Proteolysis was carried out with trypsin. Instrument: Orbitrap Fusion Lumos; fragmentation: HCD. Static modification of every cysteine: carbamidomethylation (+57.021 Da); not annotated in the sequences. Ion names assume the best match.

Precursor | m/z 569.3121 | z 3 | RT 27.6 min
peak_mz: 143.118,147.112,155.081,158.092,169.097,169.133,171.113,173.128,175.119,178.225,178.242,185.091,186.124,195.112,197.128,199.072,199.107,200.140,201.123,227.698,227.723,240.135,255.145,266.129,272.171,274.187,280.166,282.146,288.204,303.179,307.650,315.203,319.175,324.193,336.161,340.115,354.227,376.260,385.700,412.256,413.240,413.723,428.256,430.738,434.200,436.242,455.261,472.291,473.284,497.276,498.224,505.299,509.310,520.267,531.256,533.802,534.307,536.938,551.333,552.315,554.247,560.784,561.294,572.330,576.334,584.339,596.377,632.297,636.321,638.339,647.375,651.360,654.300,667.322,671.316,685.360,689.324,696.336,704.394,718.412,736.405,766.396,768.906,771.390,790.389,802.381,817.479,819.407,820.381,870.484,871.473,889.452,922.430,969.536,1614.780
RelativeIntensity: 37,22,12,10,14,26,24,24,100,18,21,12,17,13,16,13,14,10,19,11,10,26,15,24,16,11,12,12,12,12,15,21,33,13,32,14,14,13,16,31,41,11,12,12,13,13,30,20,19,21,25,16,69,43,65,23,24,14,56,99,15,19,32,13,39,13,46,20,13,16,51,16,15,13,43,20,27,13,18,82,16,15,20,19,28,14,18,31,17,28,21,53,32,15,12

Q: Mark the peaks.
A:
y1 +K: 147.112
y3 +KT: 376.260
y4 +E: 505.299
y5 +A: 576.334
y6 +A: 647.375
y6(2+): 324.193
y7 +A: 718.412
y8 +V: 817.479
b2 +GL: 171.113
b8: 790.389
b9 +V: 889.452
b3-H2O: 240.135
b16-H2O(2+): 771.390
a2: 143.118

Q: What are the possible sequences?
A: GLSM[+15.9949]AKEGVVAAAEKTK [almost certain, 99%]